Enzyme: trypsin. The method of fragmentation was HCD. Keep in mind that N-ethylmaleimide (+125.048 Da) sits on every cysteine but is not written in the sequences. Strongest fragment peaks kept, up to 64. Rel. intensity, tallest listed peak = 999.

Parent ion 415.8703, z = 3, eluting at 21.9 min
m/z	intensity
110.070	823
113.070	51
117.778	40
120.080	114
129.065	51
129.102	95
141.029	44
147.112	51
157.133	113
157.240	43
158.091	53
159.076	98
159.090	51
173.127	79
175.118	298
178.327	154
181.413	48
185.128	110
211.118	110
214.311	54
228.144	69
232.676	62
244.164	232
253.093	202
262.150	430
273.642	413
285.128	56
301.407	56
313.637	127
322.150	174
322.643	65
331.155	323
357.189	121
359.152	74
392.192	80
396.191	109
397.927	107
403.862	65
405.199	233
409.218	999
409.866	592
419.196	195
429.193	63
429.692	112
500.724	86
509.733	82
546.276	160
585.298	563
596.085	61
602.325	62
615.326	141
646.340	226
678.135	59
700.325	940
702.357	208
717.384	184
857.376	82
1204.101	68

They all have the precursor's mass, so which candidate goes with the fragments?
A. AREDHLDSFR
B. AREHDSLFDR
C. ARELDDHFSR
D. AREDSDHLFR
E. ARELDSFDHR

Answer: C (ARELDDHFSR). Matching the b and y ions to the spectrum gives 6 for A, 5 for B, 12 for C, 4 for D and 6 for E.

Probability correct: 0.99
Fragment annotation: 409.218 is y3, 700.325 is b6, 110.070 is immonium H, 409.866 is parent-H2O^3+, 585.298 is b5, 262.150 is y2, 273.642 is y4^2+, 331.155 is y5^2+, 175.118 is y1, 253.093 is internal-DH, 419.196 is b7^2+, 322.150 is y5-H2O^2+, 546.276 is y4, 357.189 is b3, 120.080 is immonium F, 211.118 is b2-NH3, 500.724 is y8-H2O^2+, 509.733 is y8^2+, 392.192 is y3-NH3, 228.144 is b2, 322.643 is y5-NH3^2+, 158.091 is y1-NH3